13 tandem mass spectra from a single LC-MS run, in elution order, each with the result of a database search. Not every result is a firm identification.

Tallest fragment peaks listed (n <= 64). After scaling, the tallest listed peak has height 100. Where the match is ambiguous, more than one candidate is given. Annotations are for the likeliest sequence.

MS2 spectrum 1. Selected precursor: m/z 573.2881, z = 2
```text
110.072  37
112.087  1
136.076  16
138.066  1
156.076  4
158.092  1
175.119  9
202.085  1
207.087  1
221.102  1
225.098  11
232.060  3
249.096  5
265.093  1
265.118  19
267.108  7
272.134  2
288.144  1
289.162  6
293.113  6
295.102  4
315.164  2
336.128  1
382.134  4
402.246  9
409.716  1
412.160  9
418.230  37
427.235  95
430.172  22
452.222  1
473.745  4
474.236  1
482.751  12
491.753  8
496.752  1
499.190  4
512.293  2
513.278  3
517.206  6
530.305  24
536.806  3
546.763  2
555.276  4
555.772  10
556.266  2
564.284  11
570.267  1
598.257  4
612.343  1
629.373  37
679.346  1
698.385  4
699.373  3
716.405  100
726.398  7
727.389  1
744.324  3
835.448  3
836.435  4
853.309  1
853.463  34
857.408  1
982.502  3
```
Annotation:
- y6, 716.41
- y7(2+), 427.24
- y5, 629.37
- y7-18(2+), 418.23
- immonium H, 110.07
- y7, 853.46
- y4, 530.31
- b3, 430.17
- a2, 265.12
- immonium Y, 136.08
- y8-18(2+), 482.75
- precursor-18(2+), 564.28
- int. HS, 225.10
- b3-18, 412.16
- y1, 175.12
- y3, 402.25
- y8(2+), 491.75
- int. EH, 267.11
- y2, 289.16
- b2, 293.11
- b4, 517.21
- int. EH-18, 249.10
- b5-18, 598.26
- y7-17, 836.44
- b4-18, 499.19
- y8, 982.50
- y4-17, 513.28
- y6-17, 699.37
- y7-18, 835.45
- int. SVQ, 315.16
- y4-18, 512.29
- y2-17, 272.13
- b7, 857.41
- y1-17, 158.09
- y5-17, 612.34
- int. HS-18, 207.09
- int. HSVQ, 452.22
- immonium R-17, 112.09
Best candidate: YEHSVQINR - near certain, 99%
PTMs: none
Backbone bonds with an ion: 8 of 8

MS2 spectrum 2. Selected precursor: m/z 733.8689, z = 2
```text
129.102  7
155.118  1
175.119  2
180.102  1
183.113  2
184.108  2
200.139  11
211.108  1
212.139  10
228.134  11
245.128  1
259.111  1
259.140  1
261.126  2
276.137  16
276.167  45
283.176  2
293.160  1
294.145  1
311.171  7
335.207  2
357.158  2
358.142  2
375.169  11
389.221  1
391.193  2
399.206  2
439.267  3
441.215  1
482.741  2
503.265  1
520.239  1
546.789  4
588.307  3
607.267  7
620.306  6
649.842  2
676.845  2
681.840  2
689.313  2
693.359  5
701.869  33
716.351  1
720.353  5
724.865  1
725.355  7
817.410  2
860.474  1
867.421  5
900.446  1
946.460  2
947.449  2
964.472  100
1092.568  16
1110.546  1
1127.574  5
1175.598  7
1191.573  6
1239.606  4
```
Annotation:
- y8, 964.47
- y2, 276.17
- precursor-64(2+), 701.87
- y9, 1092.57
- int. M(+15.99)K, 276.14
- b2, 228.13
- a2, 200.14
- b3, 375.17
- b3-64, 311.17
- y5, 607.27
- y10-64, 1175.60
- precursor-17(2+), 725.36
- b10, 1191.57
- y10(2+), 620.31
- y7, 867.42
- y6, 720.35
- b10-64, 1127.57
- y9(2+), 546.79
- y10, 1239.61
- y10-64(2+), 588.31
- b4-64, 439.27
- y1, 175.12
- b3-18, 357.16
- y11(2+), 676.85
- b3-17, 358.14
- y3, 391.19
- int. LM(+15.99), 261.13
- int. PFLSED, 689.31
- y8(2+), 482.74
- y8-17, 947.45
- y8-18, 946.46
- y2-17, 259.14
- b2-17, 211.11
- int. PF, 245.13
- b4, 503.27
- precursor-18(2+), 724.87
- y4, 520.24
- b7, 860.47
- int. LM(+15.99)K, 389.22
Best candidate: NLM(+15.99)KPFLSEDTR - near certain, 99%
PTMs: oxidation on M3
Backbone bonds with an ion: 11 of 11

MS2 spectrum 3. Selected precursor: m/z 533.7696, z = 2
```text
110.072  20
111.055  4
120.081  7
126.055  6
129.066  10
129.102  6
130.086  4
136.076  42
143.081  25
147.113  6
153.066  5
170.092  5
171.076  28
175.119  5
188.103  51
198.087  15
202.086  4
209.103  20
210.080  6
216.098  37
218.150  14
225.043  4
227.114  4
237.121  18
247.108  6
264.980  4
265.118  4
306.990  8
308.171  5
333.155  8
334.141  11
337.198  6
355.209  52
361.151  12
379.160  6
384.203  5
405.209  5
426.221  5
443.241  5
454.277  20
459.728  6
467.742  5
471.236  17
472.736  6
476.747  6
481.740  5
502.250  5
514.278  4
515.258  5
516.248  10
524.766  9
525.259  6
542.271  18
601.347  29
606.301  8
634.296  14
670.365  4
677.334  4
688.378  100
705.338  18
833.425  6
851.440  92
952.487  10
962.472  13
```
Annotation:
- y6, 688.38
- y7, 851.44
- y3, 355.21
- a2, 188.10
- immonium Y, 136.08
- b2, 216.10
- y5, 601.35
- int. HA, 209.10
- y4, 454.28
- immonium H, 110.07
- int. TY-28, 237.12
- int. SFVH, 471.24
- b2-18, 198.09
- y2, 218.15
- b3-18, 361.15
- y8, 952.49
- precursor-18(2+), 524.77
- immonium F, 120.08
- b3, 379.16
- y1, 147.11
- int. TY-18, 247.11
- precursor-17(2+), 525.26
- y1-18, 129.10
- y8(2+), 476.75
- y3-18, 337.20
- y7-18, 833.43
- int. FVH, 384.20
- y8-18(2+), 467.74
- int. VHA, 308.17
- y7(2+), 426.22
- y6-18, 670.37
- y1-17, 130.09
- int. TY, 265.12
Best candidate: NTYSFVHAK - near certain, 99%
PTMs: none
Backbone bonds with an ion: 8 of 8

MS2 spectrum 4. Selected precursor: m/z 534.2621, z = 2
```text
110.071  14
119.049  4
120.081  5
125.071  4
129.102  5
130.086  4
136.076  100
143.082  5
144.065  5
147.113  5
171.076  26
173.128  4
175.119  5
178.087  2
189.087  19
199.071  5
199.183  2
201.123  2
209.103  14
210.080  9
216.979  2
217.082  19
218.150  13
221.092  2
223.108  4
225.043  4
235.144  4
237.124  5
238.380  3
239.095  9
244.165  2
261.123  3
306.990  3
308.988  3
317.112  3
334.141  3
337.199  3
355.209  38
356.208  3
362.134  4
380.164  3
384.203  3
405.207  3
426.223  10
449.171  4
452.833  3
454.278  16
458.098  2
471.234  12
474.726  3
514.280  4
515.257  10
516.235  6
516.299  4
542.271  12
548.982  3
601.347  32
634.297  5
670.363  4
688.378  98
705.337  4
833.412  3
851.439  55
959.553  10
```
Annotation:
- immonium Y, 136.08
- y6, 688.38
- y7, 851.44
- y3, 355.21
- y5, 601.35
- a2, 189.09
- b2, 217.08
- y4, 454.28
- int. HA, 209.10
- immonium H, 110.07
- y2, 218.15
- int. SFVH, 471.23
- y7(2+), 426.22
- y1, 147.11
- immonium F, 120.08
- y1-18, 129.10
- b2-18, 199.07
- y1-17, 130.09
- b3-18, 362.13
- y6-18, 670.36
- b4-18, 449.17
- y3-18, 337.20
- int. FVH, 384.20
- y2-17, 201.12
Best candidate: N(+0.98)TYSFVHAK - near certain, 99%
PTMs: deamidation on N1
Backbone bonds with an ion: 7 of 8

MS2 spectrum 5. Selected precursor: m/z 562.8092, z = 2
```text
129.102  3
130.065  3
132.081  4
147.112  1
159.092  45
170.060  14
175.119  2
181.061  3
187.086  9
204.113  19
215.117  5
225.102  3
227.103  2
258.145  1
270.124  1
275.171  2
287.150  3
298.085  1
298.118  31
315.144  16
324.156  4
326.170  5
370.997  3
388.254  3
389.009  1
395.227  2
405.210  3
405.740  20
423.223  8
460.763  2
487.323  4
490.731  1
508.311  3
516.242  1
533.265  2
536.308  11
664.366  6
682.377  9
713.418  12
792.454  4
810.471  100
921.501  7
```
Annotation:
- y7, 810.47
- immonium W, 159.09
- b2-17, 298.12
- y7(2+), 405.74
- b2, 315.14
- y6, 713.42
- int. PPEVI, 536.31
- int. PPEV, 423.22
- y8-17, 921.50
- int. PPEVIQ, 664.37
- int. PEV, 326.17
- int. PPE, 324.16
- y4, 487.32
- y7-18, 792.45
- y1-18, 129.10
- a2, 287.15
- y3, 388.25
- int. PE, 227.10
- y8-18(2+), 460.76
- y2, 275.17
- y2-17, 258.15
- y1, 147.11
Best candidate: WQPPEVIQK - near certain, 99%
PTMs: none
Backbone bonds with an ion: 6 of 8

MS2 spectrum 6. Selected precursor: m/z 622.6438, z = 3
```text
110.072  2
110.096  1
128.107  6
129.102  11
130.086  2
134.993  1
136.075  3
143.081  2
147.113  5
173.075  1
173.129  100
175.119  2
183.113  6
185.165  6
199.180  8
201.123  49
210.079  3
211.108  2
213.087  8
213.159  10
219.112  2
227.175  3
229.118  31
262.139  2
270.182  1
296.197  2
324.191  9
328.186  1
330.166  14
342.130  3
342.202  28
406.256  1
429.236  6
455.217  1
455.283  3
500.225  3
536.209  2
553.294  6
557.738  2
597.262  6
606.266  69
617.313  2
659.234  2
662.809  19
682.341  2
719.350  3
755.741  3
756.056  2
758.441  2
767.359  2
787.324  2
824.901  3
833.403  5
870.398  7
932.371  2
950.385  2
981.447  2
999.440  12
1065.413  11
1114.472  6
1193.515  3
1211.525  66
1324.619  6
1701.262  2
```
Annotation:
- a2, 173.13
- y10(2+), 606.27
- y10, 1211.53
- b2, 201.12
- int. VE, 229.12
- int. EVL, 342.20
- y11(2+), 662.81
- b3, 330.17
- y8, 999.44
- y1-18, 129.10
- int. VL, 213.16
- int. EVL-18, 324.19
- int. LL-28, 199.18
- int. PD, 213.09
- y7, 870.40
- y11, 1324.62
- y9, 1114.47
- int. VL-28, 185.17
- b4, 429.24
- b2-18, 183.11
- y4, 553.29
- y10-18(2+), 597.26
- y14(2+), 833.40
- y1, 147.11
- immonium Y, 136.08
- y8(2+), 500.23
- int. EVLL, 455.28
- y12(2+), 719.35
- int. PDE, 342.13
- y10-18, 1193.52
- y14-17(2+), 824.90
- int. LL, 227.18
- int. PDEGMQ(+0.98), 659.23
- y2, 262.14
- y5, 682.34
- int. VE-18, 211.11
- y9(2+), 557.74
- y1-17, 130.09
- y8-18, 981.45
- int. VEV, 328.19
- int. LPDE, 455.22
Best candidate: TVEVLLPDEGMQ(+0.98)KYDK - near certain, 99%
PTMs: deamidation on Q12
Backbone bonds with an ion: 12 of 15

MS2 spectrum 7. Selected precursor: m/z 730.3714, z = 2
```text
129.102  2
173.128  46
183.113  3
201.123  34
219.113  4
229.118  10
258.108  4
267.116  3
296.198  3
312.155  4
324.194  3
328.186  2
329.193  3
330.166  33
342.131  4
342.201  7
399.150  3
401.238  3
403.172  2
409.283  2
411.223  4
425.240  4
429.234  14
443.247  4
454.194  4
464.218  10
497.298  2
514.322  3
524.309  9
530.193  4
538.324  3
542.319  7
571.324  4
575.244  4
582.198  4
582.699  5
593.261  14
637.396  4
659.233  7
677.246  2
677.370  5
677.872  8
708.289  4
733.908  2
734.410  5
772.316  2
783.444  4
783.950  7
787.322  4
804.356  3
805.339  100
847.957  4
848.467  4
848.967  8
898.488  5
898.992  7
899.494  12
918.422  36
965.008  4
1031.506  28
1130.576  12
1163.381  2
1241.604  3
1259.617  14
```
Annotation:
- y7, 805.34
- a2, 173.13
- y8, 918.42
- b2, 201.12
- b3, 330.17
- y9, 1031.51
- b4, 429.23
- y5, 593.26
- y11, 1259.62
- y10, 1130.58
- int. VE, 229.12
- y4, 464.22
- b5-18, 524.31
- b5, 542.32
- int. PDEGMQ(+0.98), 659.23
- int. EVL, 342.20
- y7-18, 787.32
- b4-18, 411.22
- b3-18, 312.16
- int. PDE, 342.13
- int. PDEGM, 530.19
- y6, 708.29
- b6-18, 637.40
- y5-18, 575.24
- int. EVL-18, 324.19
- a5, 514.32
- b2-18, 183.11
- y11-18, 1241.60
- a4, 401.24
- int. PDEG, 399.15
- int. VEV, 328.19
- y1-18, 129.10
- y7(2+), 403.17
Best candidate: TVEVLLPDEGMQ(+0.98)K - near certain, 99%
PTMs: deamidation on Q12
Backbone bonds with an ion: 8 of 12

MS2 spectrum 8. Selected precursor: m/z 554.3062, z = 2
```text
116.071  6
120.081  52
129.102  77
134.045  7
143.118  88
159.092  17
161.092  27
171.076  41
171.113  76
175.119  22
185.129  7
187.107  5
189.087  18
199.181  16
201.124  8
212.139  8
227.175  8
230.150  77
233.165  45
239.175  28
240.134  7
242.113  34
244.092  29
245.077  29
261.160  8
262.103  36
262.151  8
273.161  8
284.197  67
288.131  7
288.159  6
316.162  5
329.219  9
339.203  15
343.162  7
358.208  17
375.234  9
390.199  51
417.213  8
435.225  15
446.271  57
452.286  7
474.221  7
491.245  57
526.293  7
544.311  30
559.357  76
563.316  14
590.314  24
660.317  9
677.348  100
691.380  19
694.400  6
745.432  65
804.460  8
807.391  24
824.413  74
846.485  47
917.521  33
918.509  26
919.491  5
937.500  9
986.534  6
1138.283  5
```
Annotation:
- y6, 677.35
- a2, 143.12
- int. TK, 230.15
- b2, 171.11
- y7, 824.41
- b3, 284.20
- y4, 491.25
- immonium F, 120.08
- y3, 390.20
- int. LF-28, 233.17
- y2, 262.10
- y2-18, 244.09
- y2-17, 245.08
- y5, 590.31
- y7-17, 807.39
- int. TKQ, 358.21
- int. LL-28, 199.18
- int. FSVT, 435.23
- y6-17, 660.32
- int. VTK, 329.22
- y8, 937.50
- int. LL, 227.18
- int. TK-18, 212.14
- int. LF, 261.16
- int. VT, 201.12
- y4-17, 474.22
- y1, 134.05
- y8-18, 919.49
- int. SV, 187.11
Best candidate: GLLFSVTKQD - near certain, 99%
PTMs: none
Backbone bonds with an ion: 8 of 9

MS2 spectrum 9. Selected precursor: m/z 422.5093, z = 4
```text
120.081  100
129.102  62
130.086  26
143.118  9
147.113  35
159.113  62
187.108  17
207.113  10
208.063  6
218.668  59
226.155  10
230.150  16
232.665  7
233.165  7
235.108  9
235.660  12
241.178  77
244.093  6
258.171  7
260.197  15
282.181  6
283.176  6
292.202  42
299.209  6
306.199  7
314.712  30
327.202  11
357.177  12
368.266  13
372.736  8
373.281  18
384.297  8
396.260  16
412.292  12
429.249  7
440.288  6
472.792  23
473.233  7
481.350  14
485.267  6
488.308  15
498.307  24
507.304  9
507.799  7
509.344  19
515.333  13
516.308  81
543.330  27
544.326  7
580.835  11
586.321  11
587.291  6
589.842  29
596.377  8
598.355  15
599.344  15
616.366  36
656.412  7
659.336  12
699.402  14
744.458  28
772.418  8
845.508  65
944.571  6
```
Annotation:
- immonium F, 120.08
- y9(2+), 516.31
- y7, 845.51
- y1-18, 129.10
- int. SV-28, 159.11
- y5, 616.37
- y1, 147.11
- y10(2+), 589.84
- y6, 744.46
- y1-17, 130.09
- y8(2+), 472.79
- b5, 509.34
- y3, 373.28
- int. SV, 187.11
- b4, 396.26
- int. TK, 230.15
- y5-18, 598.36
- y2, 260.20
- y5-17, 599.34
- y4, 488.31
- a5, 481.35
- a4, 368.27
- int. KGLL, 412.29
- int. QDL, 357.18
- y10-18(2+), 580.84
- int. FS-28, 207.11
- b2, 226.16
- int. FS, 235.11
- y9-18(2+), 507.30
- y6(2+), 372.74
- y9-17(2+), 507.80
- int. TKQD, 473.23
- b6, 656.41
- int. KGL, 299.21
- b3, 283.18
- int. QD, 244.09
- y8, 944.57
Best candidate: PKGLLFSVTKQDLLK - near certain, 99%
PTMs: none
Backbone bonds with an ion: 13 of 14

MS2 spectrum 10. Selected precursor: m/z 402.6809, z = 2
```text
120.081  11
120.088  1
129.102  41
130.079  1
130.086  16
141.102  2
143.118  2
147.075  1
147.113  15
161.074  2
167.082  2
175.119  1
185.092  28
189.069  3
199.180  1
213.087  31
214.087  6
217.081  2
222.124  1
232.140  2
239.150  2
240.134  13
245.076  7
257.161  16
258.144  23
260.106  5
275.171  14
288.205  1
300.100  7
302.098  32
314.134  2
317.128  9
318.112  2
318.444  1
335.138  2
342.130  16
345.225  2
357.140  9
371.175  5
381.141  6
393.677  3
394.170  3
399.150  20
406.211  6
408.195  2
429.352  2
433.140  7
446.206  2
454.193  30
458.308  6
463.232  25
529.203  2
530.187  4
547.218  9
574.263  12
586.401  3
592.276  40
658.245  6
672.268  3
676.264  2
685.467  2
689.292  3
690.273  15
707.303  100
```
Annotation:
- y6, 707.30
- y1-18, 129.10
- y5, 592.28
- int. DEG, 302.10
- b2, 213.09
- a2, 185.09
- y4, 463.23
- y2-17, 258.14
- b4, 399.15
- b3, 342.13
- y1-17, 130.09
- y2-18, 257.16
- y6-17, 690.27
- y1, 147.11
- y2, 275.17
- y5-18, 574.26
- int. GMQ, 317.13
- int. EGM-18, 300.10
- int. DEGM, 433.14
- int. DE, 245.08
- b4-18, 381.14
- y3, 406.21
- b6, 658.25
- int. MQ, 260.11
- b5, 530.19
- y6-18, 689.29
- int. GM, 189.07
- precursor-17(2+), 394.17
- precursor-18(2+), 393.68
- a3, 314.13
- y4-17, 446.21
- int. DE-28, 217.08
- int. GM-28, 161.07
- int. EGM, 318.11
Best candidate: PDEGMQK - near certain, 99%
PTMs: none
Backbone bonds with an ion: 6 of 6

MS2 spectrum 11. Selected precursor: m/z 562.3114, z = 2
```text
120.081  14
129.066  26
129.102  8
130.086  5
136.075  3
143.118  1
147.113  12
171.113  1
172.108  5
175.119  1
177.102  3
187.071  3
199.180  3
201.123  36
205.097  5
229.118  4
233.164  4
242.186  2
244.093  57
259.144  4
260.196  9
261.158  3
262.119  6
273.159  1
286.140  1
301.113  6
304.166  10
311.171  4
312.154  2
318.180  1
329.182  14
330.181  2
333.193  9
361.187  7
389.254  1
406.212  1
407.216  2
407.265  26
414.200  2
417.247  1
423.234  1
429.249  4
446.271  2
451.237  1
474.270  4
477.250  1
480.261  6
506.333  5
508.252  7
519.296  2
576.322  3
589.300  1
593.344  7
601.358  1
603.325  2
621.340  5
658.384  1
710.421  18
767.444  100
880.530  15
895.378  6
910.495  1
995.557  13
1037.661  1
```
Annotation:
- y7, 767.44
- b3, 244.09
- int. DI-28, 201.12
- b2, 129.07
- y3, 407.27
- y6, 710.42
- y8, 880.53
- immonium F, 120.08
- y9, 995.56
- y1, 147.11
- int. FGV, 304.17
- y2, 260.20
- y1-18, 129.10
- int. GFGV, 361.19
- int. GFG, 262.12
- y1-17, 130.09
- y4, 506.33
- int. GF, 205.10
- int. FL-28, 233.16
- int. DI, 229.12
- int. GF-28, 177.10
- int. FL, 261.16
- int. AD, 187.07
- b5, 414.20
- y2-18, 242.19
- int. FGVF, 451.24
- int. DIG, 286.14
- y3-18, 389.25
- int. IG, 171.11
- int. IGF, 318.18
- int. GVFL, 417.25
- int. IG-28, 143.12
Best candidate: GADIGFGVFLK - near certain, 99%
PTMs: none
Backbone bonds with an ion: 8 of 10

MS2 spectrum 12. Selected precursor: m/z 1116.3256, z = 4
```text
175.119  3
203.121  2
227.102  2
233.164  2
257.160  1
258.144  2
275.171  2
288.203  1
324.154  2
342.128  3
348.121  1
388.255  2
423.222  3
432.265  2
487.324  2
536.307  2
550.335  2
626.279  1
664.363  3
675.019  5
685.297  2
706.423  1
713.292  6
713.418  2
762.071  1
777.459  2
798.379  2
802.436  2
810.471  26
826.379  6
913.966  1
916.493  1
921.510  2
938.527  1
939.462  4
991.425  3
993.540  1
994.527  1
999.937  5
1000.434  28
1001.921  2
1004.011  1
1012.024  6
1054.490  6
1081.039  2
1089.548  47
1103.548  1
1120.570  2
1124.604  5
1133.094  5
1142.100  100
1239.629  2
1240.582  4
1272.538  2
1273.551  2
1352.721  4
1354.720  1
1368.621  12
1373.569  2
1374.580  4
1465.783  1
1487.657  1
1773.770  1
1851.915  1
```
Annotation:
- y18(2+), 1089.55
- y7, 810.47
- y9, 1124.60
- y11, 1352.72
- int. PPEV, 423.22
- int. PPEVIQ, 664.36
- y3, 388.26
- y2-17, 258.14
- y10, 1239.63
- int. PPEVI, 536.31
- y6, 713.42
- y8-17, 921.51
- y18-17(2+), 1081.04
- y4, 487.32
- int. PPE, 324.15
- y2, 275.17
- y8, 938.53
- y2-18, 257.16
- int. TMD, 348.12
Best candidate: FDLQ(+0.98)KSEALLRKYMEFRKTMDIDHILDWQPPEVIQK - toss-up, 55%; FDLQKSEALLRKYMEFRKTMDIDHILDWQPPEVIQK with an M+1 precursor - long shot, 30%

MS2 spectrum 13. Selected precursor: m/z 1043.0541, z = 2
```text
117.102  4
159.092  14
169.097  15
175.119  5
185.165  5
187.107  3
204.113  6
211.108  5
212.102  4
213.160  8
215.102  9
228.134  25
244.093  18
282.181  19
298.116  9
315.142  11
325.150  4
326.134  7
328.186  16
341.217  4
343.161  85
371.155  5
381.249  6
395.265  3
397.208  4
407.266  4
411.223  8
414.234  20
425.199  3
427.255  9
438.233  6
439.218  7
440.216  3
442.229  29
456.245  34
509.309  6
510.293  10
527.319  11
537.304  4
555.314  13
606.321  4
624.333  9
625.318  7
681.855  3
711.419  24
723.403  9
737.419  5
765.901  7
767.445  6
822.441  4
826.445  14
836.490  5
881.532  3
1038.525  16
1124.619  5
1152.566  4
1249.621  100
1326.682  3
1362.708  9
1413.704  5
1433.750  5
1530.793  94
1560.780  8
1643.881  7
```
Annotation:
- y10, 1249.62
- y13, 1530.79
- b3, 343.16
- int. QDVL, 456.25
- b4, 442.23
- b2, 228.13
- y5, 711.42
- a4, 414.23
- int. LPA, 282.18
- int. QD, 244.09
- int. DVL, 328.19
- y8, 1038.53
- int. PA, 169.10
- y6, 826.45
- b5, 555.31
- a5, 527.32
- int. DV, 215.10
- y11, 1362.71
- b7, 723.40
- int. VL, 213.16
- y14, 1643.88
- y13(2+), 765.90
- y10(2+), 625.32
- b3-17, 326.13
- int. VLPA, 381.25
- y12, 1433.75
- b2-17, 211.11
- b8, 836.49
- int. VL-28, 185.17
- y1, 175.12
- y9, 1152.57
- int. PN, 212.10
- b3-18, 325.15
- y14(2+), 822.44
- b5-18, 537.30
- b4-17, 425.20
- y11(2+), 681.86
- int. LPAL, 395.27
- int. DV-28, 187.11
Best candidate: VQDVLPALPNPDDYFLLR - near certain, 99%
PTMs: none
Backbone bonds with an ion: 12 of 17

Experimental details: Species: Homo sapiens. Fragmentation was done with HCD.